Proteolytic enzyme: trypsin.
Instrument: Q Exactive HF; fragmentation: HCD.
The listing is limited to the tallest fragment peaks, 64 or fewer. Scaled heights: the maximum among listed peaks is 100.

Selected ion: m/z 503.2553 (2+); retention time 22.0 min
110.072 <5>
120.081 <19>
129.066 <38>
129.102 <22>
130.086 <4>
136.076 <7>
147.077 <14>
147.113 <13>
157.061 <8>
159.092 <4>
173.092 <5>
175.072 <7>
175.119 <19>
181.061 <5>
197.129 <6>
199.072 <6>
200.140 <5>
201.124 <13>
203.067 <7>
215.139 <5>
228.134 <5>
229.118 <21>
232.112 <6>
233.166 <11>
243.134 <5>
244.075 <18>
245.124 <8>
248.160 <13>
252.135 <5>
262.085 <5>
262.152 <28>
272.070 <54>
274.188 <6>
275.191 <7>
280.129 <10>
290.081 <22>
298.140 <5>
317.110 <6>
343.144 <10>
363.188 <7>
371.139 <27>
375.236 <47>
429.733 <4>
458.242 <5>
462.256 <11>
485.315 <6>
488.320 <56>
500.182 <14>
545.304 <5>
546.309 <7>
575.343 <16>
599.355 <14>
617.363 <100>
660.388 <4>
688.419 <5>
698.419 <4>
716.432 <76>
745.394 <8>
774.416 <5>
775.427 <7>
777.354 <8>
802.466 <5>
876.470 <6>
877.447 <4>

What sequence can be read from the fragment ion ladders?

At charge 2+, a precursor m/z of 503.2553 gives a neutral mass of 1004.496 Da.

y ions read from the C-terminal end; the starting point is water plus a proton (19.018):
y1 175.119: +156.101 = R
y2 262.152: +87.033 = S
y3 375.236: +113.084 = L/I
y4 488.320: +113.084 = L/I
y5 617.363: +129.043 = E
y6 716.432: +99.069 = V
y7 876.470: +160.038 = C(+57.02)
Delta mass, final y ion to intact peptide (MH+): 129.03 = E

Matched peptide: EC(+57.02)VEIISR. Calculated mass: 1004.496 Da. The ladders do not distinguish L from I.

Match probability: 0.99
What each peak is: 175.119 [y1], 201.124 [IS internal], 215.139 [EI-CO internal], 229.118 [VE internal], 243.134 [EI internal], 245.124 [y2-NH3], 262.085 [a2], 262.152 [y2], 272.070 [b2-H2O], 290.081 [b2], 371.139 [b3-H2O], 375.236 [y3], 429.733 [y7-H2O^2], 488.320 [y4], 500.182 [b4-H2O], 599.355 [y5-H2O], 617.363 [y5], 698.419 [y6-H2O], 716.432 [y6], 876.470 [y7]